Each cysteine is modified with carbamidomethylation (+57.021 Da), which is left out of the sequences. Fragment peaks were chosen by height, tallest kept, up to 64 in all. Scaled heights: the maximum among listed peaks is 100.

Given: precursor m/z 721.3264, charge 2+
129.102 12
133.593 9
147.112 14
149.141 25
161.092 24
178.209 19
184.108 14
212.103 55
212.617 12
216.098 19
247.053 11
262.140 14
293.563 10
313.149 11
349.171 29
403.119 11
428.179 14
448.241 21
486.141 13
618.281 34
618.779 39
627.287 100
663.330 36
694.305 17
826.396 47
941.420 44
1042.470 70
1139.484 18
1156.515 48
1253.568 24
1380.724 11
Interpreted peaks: 129.102 is y1-H2O, 147.112 is y1, 161.092 is a2, 184.108 is internal PN-CO, 212.103 is internal PN, 216.098 is internal NT, 262.140 is y2, 313.149 is internal PNT, 349.171 is y3, 428.179 is internal PNTD, 448.241 is y4, 618.281 is y11-H2O++, 618.779 is y11-NH3++, 627.287 is y11++, 663.330 is y6, 826.396 is y7, 941.420 is y8, 1042.470 is y9, 1139.484 is y10-NH3, 1156.515 is y10, 1253.568 is y11
Candidate sequences:
1. TSPNTDYSQVSDK (firm)
Formula: C59H92N16O26
Monoisotopic mass: 1440.6369 Da
Source protein: oxoglutarate dehydrogenase (succinyl-transferring) (kgd, A5FKI2)
Protein positions: 61-73
Organism: Flavobacterium johnsoniae
Precursor neutral mass: 1440.638 Da
Cleavage: one end was not made by the enzyme
Stretches of unproven order: T1-S2, S8-Q9

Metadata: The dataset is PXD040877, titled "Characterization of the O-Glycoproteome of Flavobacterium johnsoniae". Species sampled: Flavobacterium johnsoniae UW101. Sample details: strain: UW101; extract: SDS-PAGE gel bands, trypsin digest. Proteins were proteolysed with trypsin. Recorded on Orbitrap Fusion Lumos.